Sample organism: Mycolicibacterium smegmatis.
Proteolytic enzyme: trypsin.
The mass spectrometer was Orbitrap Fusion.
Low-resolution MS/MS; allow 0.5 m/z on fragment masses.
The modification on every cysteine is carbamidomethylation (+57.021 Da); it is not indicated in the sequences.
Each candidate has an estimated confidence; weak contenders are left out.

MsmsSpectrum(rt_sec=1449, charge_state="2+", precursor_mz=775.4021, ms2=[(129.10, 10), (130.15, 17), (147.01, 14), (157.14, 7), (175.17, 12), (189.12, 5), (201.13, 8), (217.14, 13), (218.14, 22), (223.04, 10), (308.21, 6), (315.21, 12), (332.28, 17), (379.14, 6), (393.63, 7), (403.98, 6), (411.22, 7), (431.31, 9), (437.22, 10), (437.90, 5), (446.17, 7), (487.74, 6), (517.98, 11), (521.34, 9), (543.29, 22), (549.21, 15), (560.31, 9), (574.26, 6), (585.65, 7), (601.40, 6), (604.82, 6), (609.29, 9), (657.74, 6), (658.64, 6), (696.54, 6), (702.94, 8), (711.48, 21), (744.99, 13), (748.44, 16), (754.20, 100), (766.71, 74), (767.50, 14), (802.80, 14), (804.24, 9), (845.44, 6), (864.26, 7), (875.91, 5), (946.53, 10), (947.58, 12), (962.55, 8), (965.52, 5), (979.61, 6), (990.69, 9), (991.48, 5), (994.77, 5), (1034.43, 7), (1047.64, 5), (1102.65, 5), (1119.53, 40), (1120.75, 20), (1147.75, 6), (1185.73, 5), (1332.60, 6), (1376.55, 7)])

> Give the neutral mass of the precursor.
Applying (m/z − 1.00728) × 2 yields 1548.790 Da.

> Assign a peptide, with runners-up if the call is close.
RYTQPTGSVEVNAK
Certainty: confident
Next best: -

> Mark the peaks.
{"147.01": "y1", "218.14": "y2", "332.28": "y3", "431.31": "y4", "560.31": "y5", "549.21": "b4", "804.24": "b7", "990.69": "b9", "1119.53": "b10", "1332.60": "b12", "130.15": "y1-NH3", "201.13": "y2-NH3", "315.21": "y3-NH3", "543.29": "y5-NH3", "1376.55": "y13-NH3", "1102.65": "b10-NH3", "521.34": "a4", "962.55": "a9", "129.10": "a1 or y1-H2O", "766.71": "prec-H2O^2"}

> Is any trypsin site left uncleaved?
1; cleavage was missed after R1.

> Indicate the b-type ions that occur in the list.
b4, b7, b9, b10 and b12.